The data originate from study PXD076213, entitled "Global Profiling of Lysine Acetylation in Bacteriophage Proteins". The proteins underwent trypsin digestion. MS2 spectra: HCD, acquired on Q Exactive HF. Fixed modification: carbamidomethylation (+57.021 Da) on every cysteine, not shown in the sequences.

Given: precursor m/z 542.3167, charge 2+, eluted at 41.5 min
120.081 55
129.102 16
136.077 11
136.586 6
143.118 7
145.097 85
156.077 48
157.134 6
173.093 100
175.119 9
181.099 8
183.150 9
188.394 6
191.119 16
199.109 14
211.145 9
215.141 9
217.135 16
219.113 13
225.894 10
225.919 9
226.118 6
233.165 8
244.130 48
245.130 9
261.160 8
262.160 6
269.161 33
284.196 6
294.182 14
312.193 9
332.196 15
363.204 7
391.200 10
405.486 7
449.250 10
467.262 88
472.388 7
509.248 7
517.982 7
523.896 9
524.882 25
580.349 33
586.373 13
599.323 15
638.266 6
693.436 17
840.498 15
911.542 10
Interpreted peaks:
m/z 156.077: y1+
m/z 269.161: y2+
m/z 467.262: y4+
m/z 580.349: y5+
m/z 693.436: y6+
m/z 840.498: y7+
m/z 911.542: y8+
m/z 173.093: b2+
m/z 244.130: b3+
m/z 391.200: b4+
m/z 449.250: y4-H2O+
m/z 226.118: b3-H2O+
m/z 145.097: a2+
m/z 363.204: a4+
m/z 181.099: internal-PT-H2O
m/z 183.150: internal-LP-CO
m/z 191.119: internal-AF-CO
m/z 199.109: internal-PT
m/z 211.145: internal-LP
m/z 215.141: internal-TL
m/z 219.113: internal-AF
m/z 233.165: internal-FL-CO
m/z 261.160: internal-FL
m/z 294.182: internal-LPT-H2O
m/z 312.193: internal-LPT
m/z 332.196: internal-AFL
m/z 120.081: immonium F
Proposed sequence: TAAFLLPTLH
Confidence: 0.99
PTMs: none
Theoretical neutral mass: 1082.6124 Da
Explained intensity: 76%
Bond coverage: 7 of 9